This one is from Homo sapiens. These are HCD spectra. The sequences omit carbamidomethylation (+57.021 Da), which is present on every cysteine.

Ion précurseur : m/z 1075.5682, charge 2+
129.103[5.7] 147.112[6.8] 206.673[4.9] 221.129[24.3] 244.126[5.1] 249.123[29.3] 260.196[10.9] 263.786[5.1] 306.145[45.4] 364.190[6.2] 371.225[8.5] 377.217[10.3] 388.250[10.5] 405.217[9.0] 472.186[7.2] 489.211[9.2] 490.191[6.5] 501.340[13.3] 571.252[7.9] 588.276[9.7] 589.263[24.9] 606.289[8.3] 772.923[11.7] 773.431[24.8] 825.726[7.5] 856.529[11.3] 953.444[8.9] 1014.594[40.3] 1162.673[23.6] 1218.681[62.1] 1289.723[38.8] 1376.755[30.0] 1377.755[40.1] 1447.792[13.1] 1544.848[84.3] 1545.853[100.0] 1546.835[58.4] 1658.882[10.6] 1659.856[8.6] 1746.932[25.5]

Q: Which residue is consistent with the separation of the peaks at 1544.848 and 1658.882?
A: Between the peaks lies a gap of 114.034, matching asparagine (N), for which the residue mass is 114.043.

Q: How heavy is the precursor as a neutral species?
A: The neutral mass is 2149.122 Da, from (m/z − 1.00728) × 2.

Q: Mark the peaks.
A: y1 +K = 147.112, y2 +L = 260.196, y3 +Q = 388.250, y4 +L = 501.340, y8 = 856.529, y10 +GT = 1014.594, y12 +GF = 1218.681, y13 +A = 1289.723, y14 +S = 1376.755, y15 +A = 1447.792, y16 +P = 1544.848, y16^2 = 772.923, y17 +N = 1658.882, b2 +TF = 249.123, b3 +G = 306.145, b4 +V = 405.217, b6 +SN = 606.289, y1-18 = 129.103, y3-17 = 371.225, b6-18 = 588.276, b6-17 = 589.263, a2 = 221.129, a4 = 377.217, y14 M+1 = 1377.755, y16 M+1 = 1545.853

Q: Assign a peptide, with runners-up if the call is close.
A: TFGVSNPASAGFGTGGQLLQLK (confidence 99%)

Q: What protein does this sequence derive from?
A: Nucleoporin p58/p45 (NUP58, Q9BVL2), residues 567 to 588.